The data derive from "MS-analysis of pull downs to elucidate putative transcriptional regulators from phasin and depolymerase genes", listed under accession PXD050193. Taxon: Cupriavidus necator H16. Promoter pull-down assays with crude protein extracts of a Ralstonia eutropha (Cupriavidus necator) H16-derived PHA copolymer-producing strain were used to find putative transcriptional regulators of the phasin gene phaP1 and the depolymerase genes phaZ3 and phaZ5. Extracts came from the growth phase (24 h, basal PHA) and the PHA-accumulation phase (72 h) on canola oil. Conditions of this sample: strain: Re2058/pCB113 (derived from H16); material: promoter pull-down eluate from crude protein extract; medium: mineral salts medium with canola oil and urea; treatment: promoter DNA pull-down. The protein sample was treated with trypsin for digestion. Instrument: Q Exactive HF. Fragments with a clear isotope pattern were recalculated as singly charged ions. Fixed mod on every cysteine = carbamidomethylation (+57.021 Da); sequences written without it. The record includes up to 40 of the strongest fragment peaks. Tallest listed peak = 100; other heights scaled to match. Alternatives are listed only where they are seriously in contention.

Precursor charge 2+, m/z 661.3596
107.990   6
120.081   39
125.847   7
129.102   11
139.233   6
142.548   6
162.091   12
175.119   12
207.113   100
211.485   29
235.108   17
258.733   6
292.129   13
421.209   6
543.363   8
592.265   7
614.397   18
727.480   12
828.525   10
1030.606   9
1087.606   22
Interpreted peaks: y1 at 175.119, y5 at 543.363, y6 at 614.397, y7 at 727.480, y8 at 828.525, y11 at 1087.606, b2 at 235.108, b3 at 292.129, a2 at 207.113, imm(F) at 120.081
ID: SFGSDTLALALAR
Estimated probability: 99%
Molecular formula: C58H96N16O19
Error: +0.7 ppm
Share of listed intensity explained: 70%
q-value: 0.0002
From protein: DUF924 domain-containing protein (H16_A1024, Q0KCV5)
Taxon: Cupriavidus necator
Order not fixed by the main ion series: S1-F2, S4-D5, L9-A12